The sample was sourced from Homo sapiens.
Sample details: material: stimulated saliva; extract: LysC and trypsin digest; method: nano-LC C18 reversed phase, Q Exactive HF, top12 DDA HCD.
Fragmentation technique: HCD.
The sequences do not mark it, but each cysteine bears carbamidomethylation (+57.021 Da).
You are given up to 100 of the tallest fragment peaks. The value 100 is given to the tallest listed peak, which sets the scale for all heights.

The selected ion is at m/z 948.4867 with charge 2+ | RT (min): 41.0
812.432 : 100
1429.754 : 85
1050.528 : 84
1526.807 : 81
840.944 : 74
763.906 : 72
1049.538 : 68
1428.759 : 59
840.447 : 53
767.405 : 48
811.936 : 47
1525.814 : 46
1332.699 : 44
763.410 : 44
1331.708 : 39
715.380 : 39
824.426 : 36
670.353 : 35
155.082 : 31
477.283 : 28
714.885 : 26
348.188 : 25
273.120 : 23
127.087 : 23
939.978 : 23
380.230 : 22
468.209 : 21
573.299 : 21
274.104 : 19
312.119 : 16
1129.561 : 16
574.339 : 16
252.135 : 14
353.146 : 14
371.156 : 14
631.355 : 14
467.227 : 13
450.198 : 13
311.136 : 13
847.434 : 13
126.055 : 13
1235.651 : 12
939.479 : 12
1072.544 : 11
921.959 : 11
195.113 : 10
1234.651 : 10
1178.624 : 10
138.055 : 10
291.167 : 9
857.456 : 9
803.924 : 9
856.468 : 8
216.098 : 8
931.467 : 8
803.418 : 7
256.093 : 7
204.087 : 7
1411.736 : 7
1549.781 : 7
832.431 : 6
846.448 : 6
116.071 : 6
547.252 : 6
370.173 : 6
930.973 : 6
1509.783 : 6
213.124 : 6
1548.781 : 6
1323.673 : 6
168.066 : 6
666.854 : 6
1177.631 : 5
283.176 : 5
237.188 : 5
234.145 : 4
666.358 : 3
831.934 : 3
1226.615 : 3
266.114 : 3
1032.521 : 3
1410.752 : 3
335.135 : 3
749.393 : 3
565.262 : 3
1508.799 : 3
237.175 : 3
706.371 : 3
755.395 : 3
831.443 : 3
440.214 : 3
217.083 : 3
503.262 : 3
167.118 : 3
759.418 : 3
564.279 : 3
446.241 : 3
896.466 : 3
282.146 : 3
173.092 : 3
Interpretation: SQ(deam)GPPPPGKPQGPPPQGGSK (99%)
Modifications: deamidation on Q2
Theoretical neutral mass: 1894.9537 Da
Error: +2.7 ppm
Bond coverage: 15 of 19
Measured neutral mass: 1894.959 Da
Residues the ladder does not order: S1-Q2, P10-Q11, P15-Q16, S19-K20
Assignments: 127.087 (int(GP-CO)); 155.082 (int(GP)); 167.118 (int(PP-CO)); 195.113 (int(PP)); 217.083 (b2); 234.145 (y2); 252.135 (int(GPP)); 256.093 (b3-H2O); 274.104 (b3); 283.176 (int(PGK)); 291.167 (y3); 348.188 (y4); 353.146 (b4-H2O); 371.156 (b4); 380.230 (int(PPGK)); 440.214 (a5); 446.241 (int(PPPPG)); 450.198 (b5-H2O); 468.209 (b5); 477.283 (int(PPPGK)); 547.252 (b6-H2O); 565.262 (b6); 573.299 (y6); 574.339 (int(PPPPGK)); 666.358 (y14^2+); 670.353 (y7); 706.371 (y15-NH3^2+); 714.885 (y15^2+); 715.380 (y15^2+ 13C); 749.393 (y8-H2O); 763.410 (y16^2+); 763.906 (y16^2+ 13C); 767.405 (y8); 811.936 (y17^2+); 824.426 (y9); 831.443 (y18-H2O^2+); 831.934 (y18-NH3^2+); 832.431 (y18-NH3^2+ 13C); 840.447 (y18^2+); 840.944 (y18^2+ 13C); 847.434 (b9); 939.479 (precursor-H2O^2+); 939.978 (precursor-NH3^2+); 1032.521 (y11-NH3); 1049.538 (y11); 1072.544 (b11); 1129.561 (b12); 1177.631 (y12); 1226.615 (b13); 1234.651 (y13); 1235.651 (y13 13C); 1323.673 (b14); 1331.708 (y14); 1332.699 (y14 13C); 1410.752 (y15-H2O); 1411.736 (y15-NH3); 1428.759 (y15); 1429.754 (y15 13C); 1508.799 (y16-NH3); 1525.814 (y16); 1526.807 (y16 13C); 1548.781 (b16); 1549.781 (b16 13C)